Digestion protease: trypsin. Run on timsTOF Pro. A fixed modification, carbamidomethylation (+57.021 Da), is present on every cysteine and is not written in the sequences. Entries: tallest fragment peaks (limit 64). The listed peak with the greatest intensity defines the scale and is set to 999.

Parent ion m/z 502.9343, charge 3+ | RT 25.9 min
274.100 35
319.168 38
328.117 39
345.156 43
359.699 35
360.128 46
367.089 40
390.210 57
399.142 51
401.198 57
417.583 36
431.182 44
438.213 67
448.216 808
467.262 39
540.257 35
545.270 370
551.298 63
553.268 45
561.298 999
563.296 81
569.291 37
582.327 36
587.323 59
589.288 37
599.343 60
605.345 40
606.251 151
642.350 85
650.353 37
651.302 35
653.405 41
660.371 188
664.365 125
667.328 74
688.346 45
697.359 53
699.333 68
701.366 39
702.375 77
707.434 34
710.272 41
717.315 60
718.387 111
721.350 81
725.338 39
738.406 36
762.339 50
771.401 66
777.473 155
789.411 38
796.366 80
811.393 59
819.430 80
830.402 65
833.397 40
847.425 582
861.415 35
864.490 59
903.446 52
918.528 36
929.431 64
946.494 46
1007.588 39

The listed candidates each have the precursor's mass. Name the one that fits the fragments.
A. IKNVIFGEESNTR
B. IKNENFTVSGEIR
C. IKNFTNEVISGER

C, sequence IKNFTNEVISGER. Matched b and y ions per candidate: 2 for A, 5 for B and 10 for C.

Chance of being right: 99%
Assignments: 448.216 -> y4 | 561.298 -> y5 | 660.371 -> y6 | 789.411 -> y7 | 903.446 -> y8 | 697.359 -> y12 2+ | 718.387 -> b6 | 359.699 -> b6 2+ | 847.425 -> b7 | 946.494 -> b8 | 431.182 -> y4-NH3 | 642.350 -> y6-H2O | 771.401 -> y7-H2O | 688.346 -> y12-H2O 2+ | 587.323 -> b5-NH3 | 701.366 -> b6-NH3 | 830.402 -> b7-NH3 | 819.430 -> a7